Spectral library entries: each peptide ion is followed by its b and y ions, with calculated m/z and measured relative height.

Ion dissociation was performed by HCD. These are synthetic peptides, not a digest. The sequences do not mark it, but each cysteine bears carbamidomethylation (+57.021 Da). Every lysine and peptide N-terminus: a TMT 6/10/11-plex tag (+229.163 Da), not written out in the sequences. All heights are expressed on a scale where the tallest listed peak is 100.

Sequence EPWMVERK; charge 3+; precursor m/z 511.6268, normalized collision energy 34
1174.660 <1%> y7
1001.496 <5%> b6
872.454 <6%> b5
773.385 <25%> b4
760.488 <1%> y4
661.419 <2%> y3
642.345 <32%> b3
587.834 <100%> y7++
579.302 <16%> b7++
539.307 <3%> y6++
532.377 <3%> y2
456.266 <8%> b2
446.268 <4%> y5++
380.748 <3%> y4++
376.276 <25%> y1
359.213 <47%> b1
331.213 <19%> y3++
266.692 <27%> y2++

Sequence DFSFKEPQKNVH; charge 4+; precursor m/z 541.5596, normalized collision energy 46
951.557 <1%> y6
719.393 <3%> b8++
655.363 <3%> b7++
637.031 <10%> b10+++
606.837 <21%> b6++
599.017 <6%> b9+++
579.298 <23%> b3
542.316 <28%> b5++
492.266 <13%> b2
476.282 <1%> y6++
369.188 <2%> y3
345.197 <26%> b1
255.145 <6%> y2
156.077 <100%> y1

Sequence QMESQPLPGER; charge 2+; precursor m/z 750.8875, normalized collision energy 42
1143.546 <8%> y10
1043.539 <3%> b7
1012.506 <6%> y9
930.455 <3%> b6
883.463 <17%> y8
833.402 <43%> b5
796.431 <3%> y7
705.344 <28%> b4
668.373 <27%> y6
618.312 <44%> b3
571.320 <3%> y5
489.269 <36%> b2
458.236 <60%> y4
361.183 <6%> y3
358.229 <100%> b1
304.162 <6%> y2
175.119 <92%> y1